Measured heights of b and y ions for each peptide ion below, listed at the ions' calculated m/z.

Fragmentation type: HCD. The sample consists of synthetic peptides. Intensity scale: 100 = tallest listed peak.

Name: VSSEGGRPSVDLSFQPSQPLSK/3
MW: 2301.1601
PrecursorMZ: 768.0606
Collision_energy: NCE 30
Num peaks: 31
147.113 2 y1
187.108 11 b2
234.145 10 y2
347.229 2 y3
378.716 15 y7²⁺
403.182 1 b4
444.282 43 y4
536.257 5 b11²⁺
572.340 3 y5
592.799 4 b12²⁺
636.315 5 b13²⁺
659.372 7 y6
673.326 6 b7
709.849 2 b14²⁺
756.425 100 y7
773.878 1 b15²⁺
857.411 2 b9
884.484 8 y8
950.500 6 y18²⁺
956.480 4 b10
1015.021 1 y19²⁺
1031.552 7 y9
1058.537 8 y20²⁺
1071.506 14 b11
1102.053 6 y21²⁺
1118.584 5 y10
1184.591 8 b12
1231.668 1 y11
1271.623 11 b13
1418.691 7 b14
1546.750 4 b15

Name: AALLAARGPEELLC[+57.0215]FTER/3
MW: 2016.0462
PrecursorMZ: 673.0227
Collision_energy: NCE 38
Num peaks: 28
143.081 18 b2
175.119 27 y1
256.166 37 b3
304.162 5 y2
356.658 1 y5²⁺
369.250 4 b4
405.209 9 y3
440.287 1 b5
552.278 18 y4
667.425 3 b7
712.308 45 y5
724.446 2 b8
753.872 5 y12²⁺
789.391 19 y13²⁺
824.909 81 y14²⁺
825.392 100 y6
881.451 64 y15²⁺
937.993 23 y16²⁺
938.476 39 y7
950.542 4 b10
973.512 4 y17²⁺
1067.519 8 y8
1079.584 19 b11
1192.668 5 b12
1196.562 2 y9
1293.614 7 y10
1305.753 2 b13
1350.636 14 y11

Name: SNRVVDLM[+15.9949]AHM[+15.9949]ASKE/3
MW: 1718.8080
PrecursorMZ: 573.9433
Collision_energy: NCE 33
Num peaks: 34
148.060 74 y1
202.082 2 b2
229.130 1 b4²⁺
276.155 24 y2
278.664 1 b5²⁺
336.177 10 b6²⁺
358.183 10 b3
359.663 16 y6²⁺
363.187 15 y3
392.719 8 b7²⁺
395.182 8 y7²⁺
434.225 17 y4
457.252 8 b4
466.237 9 b8²⁺
468.699 6 y8²⁺
501.755 2 b9²⁺
525.241 24 y9²⁺
570.285 39 b10²⁺
581.260 20 y5
582.755 2 y10²⁺
632.289 2 y11²⁺
643.803 35 b11²⁺
671.347 100 b6
679.321 26 b12²⁺
681.823 33 y12²⁺
718.319 14 y6
722.837 31 b13²⁺
784.431 33 b7
786.885 15 b14²⁺
789.356 12 y7
931.467 11 b8
936.391 2 y8
1002.504 16 b9
1139.563 3 b10

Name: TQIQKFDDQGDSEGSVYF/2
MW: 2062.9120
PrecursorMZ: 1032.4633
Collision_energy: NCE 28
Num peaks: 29
166.086 6 y1
230.114 100 b2
329.150 69 y2
343.198 26 b3
428.218 3 y3
471.256 15 b4
552.770 2 b9²⁺
599.351 6 b5
638.794 9 b11²⁺
682.310 8 b12²⁺
746.420 13 b6
746.831 6 b13²⁺
775.342 5 b14²⁺
788.346 2 y7
818.858 5 b15²⁺
861.446 14 b7
868.392 2 b16²⁺
976.473 15 b8
1104.532 11 b9
1161.553 3 b10
1276.580 17 b11
1363.612 5 b12
1492.655 3 b13
1549.677 1 b14
1593.670 2 y14
1636.708 4 b15
1721.729 1 y15
1735.777 3 b16
1834.813 1 y16

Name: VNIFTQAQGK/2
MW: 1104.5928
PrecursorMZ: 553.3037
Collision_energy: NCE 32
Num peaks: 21
147.113 2 y1
204.134 9 y2
214.119 100 b2
266.148 1 y5²⁺
316.672 1 y6²⁺
327.203 15 b3
332.193 10 y3
390.206 1 y7²⁺
403.230 17 y4
446.748 1 y8²⁺
474.271 1 b4
503.769 1 y9²⁺
531.289 9 y5
575.319 1 b5
632.336 47 y6
703.377 1 b6
774.414 1 b7
779.405 60 y7
892.489 27 y8
902.473 1 b8
1006.532 8 y9

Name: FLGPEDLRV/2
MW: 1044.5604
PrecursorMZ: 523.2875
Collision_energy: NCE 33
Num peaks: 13
118.086 1 y1
261.160 12 b2
274.187 2 y2
318.181 3 b3
364.701 22 y6²⁺
387.271 28 y3
393.211 8 y7²⁺
449.753 1 y8²⁺
502.298 10 y4
631.341 11 y5
728.394 16 y6
785.415 100 y7
898.499 7 y8

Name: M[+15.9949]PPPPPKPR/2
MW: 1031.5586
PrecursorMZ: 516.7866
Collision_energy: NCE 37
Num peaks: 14
175.119 2 y1
245.095 6 b2
249.163 4 y4²⁺
272.172 7 y2
297.690 28 y5²⁺
342.148 4 b3
346.216 46 y6²⁺
394.742 38 y7²⁺
443.269 7 y8²⁺
497.319 15 y4
594.372 40 y5
691.425 52 y6
788.478 100 y7
885.531 7 y8

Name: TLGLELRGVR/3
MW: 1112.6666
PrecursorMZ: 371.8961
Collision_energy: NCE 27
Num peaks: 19
175.119 3 y1
215.139 4 b2
244.159 1 y4²⁺
272.160 1 b3
274.187 1 y2
300.701 7 y5²⁺
331.209 1 y3
365.222 1 y6²⁺
385.245 1 b4
420.751 1 b8²⁺
421.764 3 y7²⁺
450.275 100 y8²⁺
470.285 1 b9²⁺
487.310 1 y4
506.817 14 y9²⁺
600.394 1 y5
627.371 1 b6
729.437 1 y6
840.494 1 b8